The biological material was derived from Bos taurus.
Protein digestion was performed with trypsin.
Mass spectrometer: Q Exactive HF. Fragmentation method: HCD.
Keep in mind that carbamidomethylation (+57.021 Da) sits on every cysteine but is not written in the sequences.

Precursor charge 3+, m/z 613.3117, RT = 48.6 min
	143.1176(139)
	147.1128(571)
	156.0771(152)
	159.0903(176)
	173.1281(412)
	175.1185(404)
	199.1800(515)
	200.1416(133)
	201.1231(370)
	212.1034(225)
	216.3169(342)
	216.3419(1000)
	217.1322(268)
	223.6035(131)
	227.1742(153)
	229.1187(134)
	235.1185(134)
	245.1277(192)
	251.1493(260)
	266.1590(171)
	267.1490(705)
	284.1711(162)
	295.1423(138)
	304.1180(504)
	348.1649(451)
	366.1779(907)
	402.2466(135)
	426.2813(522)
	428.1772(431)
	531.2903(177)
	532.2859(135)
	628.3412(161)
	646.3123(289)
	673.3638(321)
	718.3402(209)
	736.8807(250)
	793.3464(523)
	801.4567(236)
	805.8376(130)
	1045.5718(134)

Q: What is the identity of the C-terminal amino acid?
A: Residue: lysine (K).

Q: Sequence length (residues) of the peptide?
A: 15 residues.

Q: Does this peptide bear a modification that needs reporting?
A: None to report.

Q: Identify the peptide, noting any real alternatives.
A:
- DLHPNTDPFKFEIHK: 99%

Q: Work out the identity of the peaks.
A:
- 147.1128: y1 +K
- 284.1711: y2 +H
- 673.3638: y5 +FEI
- 801.4567: y6 +K
- 1045.5718: y8 +PF
- 736.8807: y12 2+
- 229.1187: b2 +DL
- 366.1779: b3 +H
- 793.3464: b7
- 266.1590: y2-H2O
- 267.1490: y2-NH3
- 348.1649: b3-H2O
- 201.1231: a2
- 428.1772: PNTD internal